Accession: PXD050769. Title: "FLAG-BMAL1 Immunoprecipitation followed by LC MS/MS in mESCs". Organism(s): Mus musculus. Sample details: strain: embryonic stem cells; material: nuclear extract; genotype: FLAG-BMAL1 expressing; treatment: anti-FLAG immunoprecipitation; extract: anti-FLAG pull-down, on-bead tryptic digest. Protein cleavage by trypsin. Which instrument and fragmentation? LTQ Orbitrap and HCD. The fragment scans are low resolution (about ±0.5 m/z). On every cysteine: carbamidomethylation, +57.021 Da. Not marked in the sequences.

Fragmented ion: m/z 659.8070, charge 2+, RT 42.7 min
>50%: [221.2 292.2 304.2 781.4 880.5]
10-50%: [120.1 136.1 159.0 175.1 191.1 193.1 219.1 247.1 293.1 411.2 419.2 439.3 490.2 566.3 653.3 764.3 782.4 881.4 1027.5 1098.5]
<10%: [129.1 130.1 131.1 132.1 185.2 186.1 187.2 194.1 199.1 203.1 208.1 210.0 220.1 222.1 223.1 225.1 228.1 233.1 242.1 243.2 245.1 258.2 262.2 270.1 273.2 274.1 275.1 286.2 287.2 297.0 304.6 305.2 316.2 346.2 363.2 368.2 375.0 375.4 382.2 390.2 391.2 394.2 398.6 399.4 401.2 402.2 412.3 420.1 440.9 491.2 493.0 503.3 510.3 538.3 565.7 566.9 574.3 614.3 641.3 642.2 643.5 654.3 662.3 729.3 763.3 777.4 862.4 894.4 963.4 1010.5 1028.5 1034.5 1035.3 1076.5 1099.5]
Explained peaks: 304.2 -> y2 | 781.4 -> y6 | 292.2 -> b3 | 221.2 -> b2 | 880.5 -> y7 | 193.1 -> a2 | 653.3 -> y5 | 1027.5 -> y8 | 419.2 -> y3 | 881.4 -> y7 13C | 136.1 -> imm(Y) | 490.2 -> y4 | 782.4 -> y6 13C | 439.3 -> b4 | 764.3 -> y6-NH3 | 120.1 -> imm(F) | 1098.5 -> y9 | 411.2 -> a4 | 175.1 -> y1 | 1028.5 -> y8 13C | 510.3 -> a5 | 391.2 -> y6²⁺ | 654.3 -> y5 13C | 382.2 -> y6-H2O²⁺ | 1099.5 -> y9 13C | 763.3 -> y6-H2O | 538.3 -> b5 | 287.2 -> y2-NH3 | 1010.5 -> y8-NH3 | 286.2 -> y2-H2O | 862.4 -> y7-H2O | 420.1 -> y3 13C | 491.2 -> y4 13C | 203.1 -> b2-H2O
Hits: {"GYAFVQYAN(deam)ER": "high"}
Modified residues: deamidation on N9
Theoretical neutral mass: 1317.5990 Da
Error: +0.4 ppm
Explained intensity: 67%
Bond coverage: 9 of 10
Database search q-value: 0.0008
Species: Mus musculus
Measured neutral mass: 1317.599 Da